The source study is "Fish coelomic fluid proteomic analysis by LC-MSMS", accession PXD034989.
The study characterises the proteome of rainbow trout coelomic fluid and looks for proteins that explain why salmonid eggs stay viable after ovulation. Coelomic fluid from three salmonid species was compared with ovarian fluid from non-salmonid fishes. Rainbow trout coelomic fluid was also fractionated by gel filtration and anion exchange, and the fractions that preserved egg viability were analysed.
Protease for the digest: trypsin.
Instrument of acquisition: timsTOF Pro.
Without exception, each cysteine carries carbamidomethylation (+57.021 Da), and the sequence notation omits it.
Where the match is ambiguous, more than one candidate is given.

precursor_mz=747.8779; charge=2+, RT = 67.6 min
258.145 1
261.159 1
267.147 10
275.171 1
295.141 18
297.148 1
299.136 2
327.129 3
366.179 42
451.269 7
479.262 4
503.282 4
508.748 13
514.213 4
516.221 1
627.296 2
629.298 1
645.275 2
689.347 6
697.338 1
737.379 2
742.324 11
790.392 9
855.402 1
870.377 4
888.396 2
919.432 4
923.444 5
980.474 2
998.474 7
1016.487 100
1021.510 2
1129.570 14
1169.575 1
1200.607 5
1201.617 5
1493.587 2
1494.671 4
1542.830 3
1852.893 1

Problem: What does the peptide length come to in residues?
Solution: 13 residues long.

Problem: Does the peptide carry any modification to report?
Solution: No reportable modification.

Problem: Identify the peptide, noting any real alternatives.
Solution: FFALPETGEIDQK, 0.99

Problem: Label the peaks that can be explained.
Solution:
ion	m/z
y2-NH3	258.145
a2	267.147
y2	275.171
b2	295.141
b3	366.179
a4	451.269
b4	479.262
y4	503.282
y9++	508.748
PETGE internal	514.213
PETGEI internal	627.296
y6	689.347
y7	790.392
y8	919.432
y9-H2O	998.474
y9	1016.487
y10	1129.570
y11	1200.607
y11 13C	1201.617

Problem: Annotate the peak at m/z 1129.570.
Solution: The signal at m/z 1129.570 corresponds to y10, namely the last 10 residues (LPETGEIDQK), charge 1+.

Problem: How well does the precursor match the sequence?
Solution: Theory gives m/z 747.8774; the error is then +0.7 ppm.